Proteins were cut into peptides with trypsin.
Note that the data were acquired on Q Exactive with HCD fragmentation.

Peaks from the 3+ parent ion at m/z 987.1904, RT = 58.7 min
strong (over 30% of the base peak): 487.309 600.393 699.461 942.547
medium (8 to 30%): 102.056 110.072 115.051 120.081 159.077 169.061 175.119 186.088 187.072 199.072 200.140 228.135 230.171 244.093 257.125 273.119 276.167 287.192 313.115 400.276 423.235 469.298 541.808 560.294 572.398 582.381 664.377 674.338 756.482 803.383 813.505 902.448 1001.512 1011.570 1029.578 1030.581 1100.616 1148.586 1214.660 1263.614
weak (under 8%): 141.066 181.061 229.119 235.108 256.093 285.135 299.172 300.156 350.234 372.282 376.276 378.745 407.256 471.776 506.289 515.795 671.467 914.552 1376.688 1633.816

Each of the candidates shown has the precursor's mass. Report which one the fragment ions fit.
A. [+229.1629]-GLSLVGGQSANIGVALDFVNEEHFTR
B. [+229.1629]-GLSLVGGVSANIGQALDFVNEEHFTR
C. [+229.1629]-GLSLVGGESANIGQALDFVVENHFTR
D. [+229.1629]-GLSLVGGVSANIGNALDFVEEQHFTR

Chosen: C ([+229.1629]-GLSLVGGESANIGQALDFVVENHFTR). Series b and y, matched ions: 12 for A, 12 for B, 22 for C and 12 for D.

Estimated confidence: 0.99
Ions assigned: y1 at 175.119 | y2 at 276.167 | y3 at 423.235 | y4 at 560.294 | y5 at 674.338 | y6 at 803.383 | y7 at 902.448 | y8 at 1001.512 | y9 at 1148.586 | y10 at 1263.614 | y11 at 1376.688 | b1 at 287.192 | b2 at 400.276 | b3 at 487.309 | b4 at 600.393 | b5 at 699.461 | b6 at 756.482 | b7 at 813.505 | b8 at 942.547 | b9 at 1029.578 | b10 at 1100.616 | b11 at 1214.660 | b3-H2O at 469.298 | b4-H2O at 582.381 | b9-H2O at 1011.570 | a2 at 372.282 | a4 at 572.398 | a5 at 671.467 | a8 at 914.552 | int GG at 115.051 | int SA-H2O at 141.066 | int SA at 159.077 | int GE-H2O at 169.061 | int AN at 186.088 | int GE at 187.072 | int NI-CO at 200.140 | int NI at 228.135 | int LD at 229.119 | int EN at 244.093 | int GQA at 257.125 | int SAN at 273.119 | int HF at 285.135 | int ANI at 299.172 | int ALD at 300.156 | immonium E at 102.056 | immonium H at 110.072 | immonium F at 120.081 | whole tag at 230.171 | b9+i at 1030.581